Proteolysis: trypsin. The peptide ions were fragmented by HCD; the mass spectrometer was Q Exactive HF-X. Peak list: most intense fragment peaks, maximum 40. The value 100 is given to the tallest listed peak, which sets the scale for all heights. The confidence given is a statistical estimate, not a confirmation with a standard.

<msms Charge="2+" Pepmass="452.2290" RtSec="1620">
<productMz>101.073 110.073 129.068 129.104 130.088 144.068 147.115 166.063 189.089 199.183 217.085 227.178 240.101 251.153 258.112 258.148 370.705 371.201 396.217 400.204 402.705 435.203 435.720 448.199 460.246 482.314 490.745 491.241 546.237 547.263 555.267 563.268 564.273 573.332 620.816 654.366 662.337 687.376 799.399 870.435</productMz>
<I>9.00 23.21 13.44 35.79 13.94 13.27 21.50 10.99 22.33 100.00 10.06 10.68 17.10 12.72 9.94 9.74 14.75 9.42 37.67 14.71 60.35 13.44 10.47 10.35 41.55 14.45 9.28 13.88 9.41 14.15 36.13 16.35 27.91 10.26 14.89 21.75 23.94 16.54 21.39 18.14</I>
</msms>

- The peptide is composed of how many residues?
  The peptide is 8 residues long.

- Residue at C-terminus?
  Lysine [K].

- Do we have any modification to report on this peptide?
  Nope.

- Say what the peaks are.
  y1 at 147.115, y4 at 460.246, y5 at 573.332, y6 at 687.376, b2 at 217.085, y1-H2O at 129.104, y1-NH3 at 130.088, y2-H2O at 258.148, a2 at 189.089

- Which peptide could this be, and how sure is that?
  {"DTNLPSEK": "99%"}
Apparently also in the isolation window: LIEQAHVQC[Carbamidomethyl]QK, charge 3, m/z 451.91; its peaks: b2 at 227.178, y4 at 563.268, y5 at 662.337, y6 at 799.399, y7 at 870.435